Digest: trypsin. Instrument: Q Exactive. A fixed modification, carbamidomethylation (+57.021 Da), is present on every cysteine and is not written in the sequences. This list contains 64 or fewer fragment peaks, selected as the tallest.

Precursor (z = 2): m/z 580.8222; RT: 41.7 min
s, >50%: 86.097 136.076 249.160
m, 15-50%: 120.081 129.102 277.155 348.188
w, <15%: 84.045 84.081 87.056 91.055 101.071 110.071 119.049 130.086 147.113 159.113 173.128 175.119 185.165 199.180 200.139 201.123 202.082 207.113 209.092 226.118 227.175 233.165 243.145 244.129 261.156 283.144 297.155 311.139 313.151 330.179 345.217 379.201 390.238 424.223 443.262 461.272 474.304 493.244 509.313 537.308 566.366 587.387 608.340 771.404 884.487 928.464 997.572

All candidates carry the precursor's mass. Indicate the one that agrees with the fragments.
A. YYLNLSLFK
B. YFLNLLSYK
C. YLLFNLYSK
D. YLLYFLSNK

D, namely YLLYFLSNK.

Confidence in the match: 99%
What each peak is: 84.081 -> Imm-K-NH3, 86.097 -> Imm-L/I, 87.056 -> Imm-N, 120.081 -> Imm-F, 129.102 -> y1-H2O, 130.086 -> y1-NH3, 136.076 -> Imm-Y, 147.113 -> y1, 173.128 -> internal LS-CO, 199.180 -> internal LL-CO, 201.123 -> internal LS, 202.082 -> internal SN, 227.175 -> internal LL, 243.145 -> y2-H2O, 244.129 -> y2-NH3, 249.160 -> a2, 261.156 -> y2, 277.155 -> b2, 283.144 -> internal YF-CO, 311.139 -> internal YF, 330.179 -> y3-H2O, 348.188 -> y3, 390.238 -> b3, 424.223 -> internal LYF, 443.262 -> y4-H2O, 461.272 -> y4, 537.308 -> internal LLYF, 608.340 -> y5, 771.404 -> y6, 884.487 -> y7, 997.572 -> y8